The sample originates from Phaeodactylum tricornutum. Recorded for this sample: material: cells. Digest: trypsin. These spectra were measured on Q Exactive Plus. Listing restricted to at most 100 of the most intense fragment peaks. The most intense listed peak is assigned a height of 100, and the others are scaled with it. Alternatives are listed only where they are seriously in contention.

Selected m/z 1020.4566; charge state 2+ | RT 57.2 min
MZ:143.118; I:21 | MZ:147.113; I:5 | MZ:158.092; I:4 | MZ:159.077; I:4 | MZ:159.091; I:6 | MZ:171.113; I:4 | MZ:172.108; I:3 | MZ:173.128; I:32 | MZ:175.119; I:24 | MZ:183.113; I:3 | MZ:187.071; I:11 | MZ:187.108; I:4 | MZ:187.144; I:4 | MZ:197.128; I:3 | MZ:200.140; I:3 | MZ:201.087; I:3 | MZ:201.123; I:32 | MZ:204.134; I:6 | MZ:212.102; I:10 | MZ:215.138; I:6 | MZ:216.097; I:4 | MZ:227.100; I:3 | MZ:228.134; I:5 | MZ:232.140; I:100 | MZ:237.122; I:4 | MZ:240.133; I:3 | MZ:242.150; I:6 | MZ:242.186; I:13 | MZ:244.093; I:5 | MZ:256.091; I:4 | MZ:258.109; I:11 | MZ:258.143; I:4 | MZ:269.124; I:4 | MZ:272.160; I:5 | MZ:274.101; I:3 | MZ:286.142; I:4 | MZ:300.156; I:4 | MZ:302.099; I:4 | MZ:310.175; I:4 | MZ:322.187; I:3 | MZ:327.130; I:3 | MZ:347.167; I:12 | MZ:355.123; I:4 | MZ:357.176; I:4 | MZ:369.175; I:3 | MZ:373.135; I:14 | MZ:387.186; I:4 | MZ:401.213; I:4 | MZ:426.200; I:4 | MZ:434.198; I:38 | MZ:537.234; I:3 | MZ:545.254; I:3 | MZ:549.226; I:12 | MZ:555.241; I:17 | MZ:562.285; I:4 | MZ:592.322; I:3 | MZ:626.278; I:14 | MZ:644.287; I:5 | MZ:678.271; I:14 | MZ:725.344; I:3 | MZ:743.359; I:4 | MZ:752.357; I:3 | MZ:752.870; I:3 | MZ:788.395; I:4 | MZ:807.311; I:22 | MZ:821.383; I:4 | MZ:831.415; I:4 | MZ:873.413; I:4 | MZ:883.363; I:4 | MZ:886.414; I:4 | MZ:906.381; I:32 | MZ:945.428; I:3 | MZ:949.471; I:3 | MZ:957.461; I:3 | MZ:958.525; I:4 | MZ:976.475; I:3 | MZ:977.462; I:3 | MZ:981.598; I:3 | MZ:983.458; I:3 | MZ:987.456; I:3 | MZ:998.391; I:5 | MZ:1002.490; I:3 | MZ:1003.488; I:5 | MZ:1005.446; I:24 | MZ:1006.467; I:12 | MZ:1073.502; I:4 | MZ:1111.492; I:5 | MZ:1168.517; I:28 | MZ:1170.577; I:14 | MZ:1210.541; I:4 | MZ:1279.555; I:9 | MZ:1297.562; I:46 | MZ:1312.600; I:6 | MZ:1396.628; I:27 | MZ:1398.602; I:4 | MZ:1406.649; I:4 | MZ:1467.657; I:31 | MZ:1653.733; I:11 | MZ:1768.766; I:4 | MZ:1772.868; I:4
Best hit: SLADGEAVEYVVEEDSN[Deamidated]GR - 99%
Modifications: deamidation on N17 | Formula: C84H130N22O37 | Monoisotopic mass: 2038.8967 Da | Error: +0.9 ppm | Matched intensity: 71% | Backbone bonds with an ion: 16 of 18 | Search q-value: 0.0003 | Protein match: CSD domain-containing protein (PTTT1_LOCUS41970, A0A8J9X8C8) | Order not shown by the fragments: S1-L2, G5-E6
Peaks accounted for: {"internal AV-CO": 143.118, "y_1-NH3": 158.092, "internal AD-CO": 159.077, "internal AV": 171.113, "a_2": 173.128, "y_1": 175.119, "b_2-H2O": 183.113, "internal AD": 187.071, "internal EA": 201.087, "b_2": 201.123, "y_2": 232.140, "internal ADG": 244.093, "internal GEA": 258.109, "b_3": 272.160, "internal LAD": 300.156, "internal DGE": 302.099, "y_3": 347.167, "internal LADG": 357.176, "b_4-H2O": 369.175, "internal ADGE": 373.135, "b_4": 387.186, "b_5-H2O": 426.200, "y_4": 434.198, "y_5": 549.226, "b_6-H2O": 555.241, "b_7-H2O": 626.278, "b_7": 644.287, "y_6": 678.271, "b_8-H2O": 725.344, "b_8": 743.359, "y_7": 807.311, "y_8": 906.381, "y_9": 1005.446, "y_10": 1168.517, "y_11-H2O": 1279.555, "y_11": 1297.562, "y_12": 1396.628, "y_13": 1467.657, "y_15": 1653.733, "y_16": 1768.766}